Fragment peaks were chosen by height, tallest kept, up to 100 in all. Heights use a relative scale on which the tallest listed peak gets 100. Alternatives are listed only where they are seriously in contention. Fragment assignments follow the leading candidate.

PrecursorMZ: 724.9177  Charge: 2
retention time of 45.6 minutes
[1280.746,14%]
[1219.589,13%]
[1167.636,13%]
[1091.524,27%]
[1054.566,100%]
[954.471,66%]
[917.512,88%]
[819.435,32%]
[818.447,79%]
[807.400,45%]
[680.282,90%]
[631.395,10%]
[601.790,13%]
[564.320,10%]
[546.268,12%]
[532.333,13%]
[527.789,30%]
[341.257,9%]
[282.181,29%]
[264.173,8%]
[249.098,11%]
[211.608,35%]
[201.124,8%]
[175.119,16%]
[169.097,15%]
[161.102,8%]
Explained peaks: b2 at 169.097 | y1 at 175.119 | int SL at 201.124 | b3-H2O at 264.173 | b3 at 282.181 | y9^2 at 527.789 | b5 at 532.333 | b6 at 631.395 | y7 at 818.447 | y8 at 917.512 | y9 at 1054.566 | y10 at 1167.636 | y11 at 1280.746
Likeliest peptide: APLLHVSVQESLR (99%)
Molecular formula: C64H109N19O19
Theoretical neutral mass: 1447.8147 Da
Intensity explained: 53%
Protein match: Transcriptional regulator, GntR family (BruAb2_0791, Q577J9)
Residues: 11-23
Organism: Brucella abortus
Neutral mass: 1447.821 Da
Order not fixed by the main ion series: A1-P2, S7-L12
Another precursor seems to contribute: VEQHFNELFER, 2+, precursor 724.35. Ions: y4 at 564.320 | y6 at 807.400 | y7 at 954.471 | y9 at 1219.589

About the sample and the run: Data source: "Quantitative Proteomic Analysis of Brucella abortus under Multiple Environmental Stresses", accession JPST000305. Sampled organism(s): Brucella abortus. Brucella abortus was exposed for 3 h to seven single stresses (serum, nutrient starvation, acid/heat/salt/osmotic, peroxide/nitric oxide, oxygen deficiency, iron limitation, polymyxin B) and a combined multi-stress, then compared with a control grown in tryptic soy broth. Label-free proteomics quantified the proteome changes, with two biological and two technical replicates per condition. Experimental condition: strain: 104-M; material: cells. Digest: trypsin. Instrument | Q Exactive.